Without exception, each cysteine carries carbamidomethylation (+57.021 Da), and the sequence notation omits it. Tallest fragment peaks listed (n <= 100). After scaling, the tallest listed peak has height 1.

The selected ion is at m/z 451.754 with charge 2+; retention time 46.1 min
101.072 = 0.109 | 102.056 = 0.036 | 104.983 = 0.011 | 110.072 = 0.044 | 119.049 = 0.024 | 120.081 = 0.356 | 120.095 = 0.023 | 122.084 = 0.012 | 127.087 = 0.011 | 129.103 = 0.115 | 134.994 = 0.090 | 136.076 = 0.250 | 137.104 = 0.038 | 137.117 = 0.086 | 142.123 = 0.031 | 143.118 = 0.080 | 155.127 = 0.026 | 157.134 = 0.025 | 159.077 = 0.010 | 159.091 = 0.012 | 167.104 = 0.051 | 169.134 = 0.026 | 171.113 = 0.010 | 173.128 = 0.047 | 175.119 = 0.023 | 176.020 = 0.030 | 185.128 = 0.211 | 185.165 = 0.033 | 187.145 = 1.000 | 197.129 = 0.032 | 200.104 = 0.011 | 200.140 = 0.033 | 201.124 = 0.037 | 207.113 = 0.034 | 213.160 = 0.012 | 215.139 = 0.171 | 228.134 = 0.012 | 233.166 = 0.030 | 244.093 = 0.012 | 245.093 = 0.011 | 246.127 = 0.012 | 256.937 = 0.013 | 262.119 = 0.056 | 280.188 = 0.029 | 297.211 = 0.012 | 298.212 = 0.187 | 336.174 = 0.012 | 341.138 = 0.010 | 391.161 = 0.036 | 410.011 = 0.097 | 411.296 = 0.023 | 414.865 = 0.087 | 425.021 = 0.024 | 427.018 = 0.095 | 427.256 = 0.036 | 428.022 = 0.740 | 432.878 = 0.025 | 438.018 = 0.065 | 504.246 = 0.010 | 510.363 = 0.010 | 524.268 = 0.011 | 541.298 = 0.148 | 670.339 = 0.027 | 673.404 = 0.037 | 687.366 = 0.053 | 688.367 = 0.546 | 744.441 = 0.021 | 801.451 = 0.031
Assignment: TLFNELR(+10.01) (very high)
PTMs: a heavy SILAC label on R7 | Calculated mass: 901.4897 Da | Matched intensity: 51% | Cleavages seen: 6 of 6 | Order not fixed by the main ion series: none
Peak identities: 185.128 is y1 | 298.212 is y2 | 427.256 is y3 | 541.298 is y4 | 688.367 is y5 | 801.451 is y6 | 215.139 is b2 | 524.268 is y4-17 | 336.174 is y5-17(2+) | 197.129 is b2-18 | 187.145 is a2 | 244.093 is internal NE | 262.119 is internal FN | 391.161 is internal FNE | 504.246 is internal LFNE | 102.056 is Imm-E | 120.081 is Imm-F

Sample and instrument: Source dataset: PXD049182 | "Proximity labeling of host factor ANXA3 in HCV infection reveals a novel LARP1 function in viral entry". Sample conditions: organism: Homo sapiens; hepatitis C virus; strain: Huh7.5; material: cell lysate streptavidin pull-down; extract: biotinylated proteins, streptavidin enrichment, in-gel trypsin digest. Enzymatic digestion was performed using trypsin. Instrument: Q Exactive; fragmentation: HCD.